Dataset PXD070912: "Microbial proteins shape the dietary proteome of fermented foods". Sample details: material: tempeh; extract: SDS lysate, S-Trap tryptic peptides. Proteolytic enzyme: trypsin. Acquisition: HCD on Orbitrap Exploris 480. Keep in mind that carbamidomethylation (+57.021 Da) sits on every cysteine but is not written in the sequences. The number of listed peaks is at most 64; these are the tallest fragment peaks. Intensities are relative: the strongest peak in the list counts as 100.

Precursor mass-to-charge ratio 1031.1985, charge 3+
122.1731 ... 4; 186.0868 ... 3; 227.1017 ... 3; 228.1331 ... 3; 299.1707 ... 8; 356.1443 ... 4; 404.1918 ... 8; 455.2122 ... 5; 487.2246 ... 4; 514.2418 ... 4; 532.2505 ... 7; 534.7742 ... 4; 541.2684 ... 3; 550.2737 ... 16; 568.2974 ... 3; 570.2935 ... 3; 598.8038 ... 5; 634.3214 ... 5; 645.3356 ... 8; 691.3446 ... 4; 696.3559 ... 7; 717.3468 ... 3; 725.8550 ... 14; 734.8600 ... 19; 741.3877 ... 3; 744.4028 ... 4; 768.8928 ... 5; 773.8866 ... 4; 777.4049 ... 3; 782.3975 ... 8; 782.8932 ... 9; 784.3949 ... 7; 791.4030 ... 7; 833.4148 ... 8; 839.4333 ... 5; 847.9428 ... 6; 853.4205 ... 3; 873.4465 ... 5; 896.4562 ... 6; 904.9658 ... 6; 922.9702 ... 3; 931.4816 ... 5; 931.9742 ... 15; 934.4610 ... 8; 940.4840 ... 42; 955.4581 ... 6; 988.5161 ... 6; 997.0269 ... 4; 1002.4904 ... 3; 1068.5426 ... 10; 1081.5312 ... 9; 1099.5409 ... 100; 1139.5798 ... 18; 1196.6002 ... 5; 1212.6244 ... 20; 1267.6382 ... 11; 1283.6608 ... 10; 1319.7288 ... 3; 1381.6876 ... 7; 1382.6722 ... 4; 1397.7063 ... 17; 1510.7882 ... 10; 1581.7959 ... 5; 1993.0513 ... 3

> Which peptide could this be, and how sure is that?
TNDRPSIGNLAGANSLLNALPEEVIQHTF
Assignment confidence: near certain, 99%

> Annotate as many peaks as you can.
1099.5409 -> y_9, 940.4840 -> b_19++, 1212.6244 -> y_10, 734.8600 -> b_15++, 1139.5798 -> b_11, 1397.7063 -> y_12, 550.2737 -> y_9++, 931.9742 -> b_19-NH3++, 725.8550 -> b_15-H2O++, 1267.6382 -> b_13, 1510.7882 -> y_13, 1068.5426 -> b_10, 1283.6608 -> y_11, 782.8932 -> b_16-NH3++, 1081.5312 -> y_9-H2O, 299.1707 -> internal-NLA, 645.3356 -> y_5, 404.1918 -> y_3, 782.3975 -> b_16-H2O++, 532.2505 -> y_4, 784.3949 -> b_7, 791.4030 -> b_16++, 696.3559 -> internal-PEEVIQ, 1381.6876 -> b_14, 988.5161 -> b_20-NH3++, 955.4581 -> b_9, 904.9658 -> b_18++, 896.4562 -> b_18-NH3++, 847.9428 -> b_17++, 839.4333 -> b_17-NH3++, 1581.7959 -> b_16, 1196.6002 -> b_12, 634.3214 -> b_13++, 931.4816 -> b_19-H2O++, 873.4465 -> y_7, 598.8038 -> b_12++, 455.2122 -> internal-PEEV, 487.2246 -> b_4, 691.3446 -> b_14++, 997.0269 -> b_20++, 744.4028 -> y_6, 356.1443 -> internal-PEE, 514.2418 -> y_4-H2O, 534.7742 -> b_10++, 227.1017 -> internal-PE, 186.0868 -> internal-AN, 568.2974 -> internal-PEEVI, 570.2935 -> b_11++, 541.2684 -> y_9-H2O++, 1993.0513 -> b_20, 1002.4904 -> y_8, 228.1331 -> internal-NL

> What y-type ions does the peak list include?
y3, y4, y5, y6, y7, y8, y9, y10, y11, y12 and y13.

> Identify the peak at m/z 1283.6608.
m/z 1283.6608 represents y_11, namely the last 11 residues (ALPEEVIQHTF), charge 1+.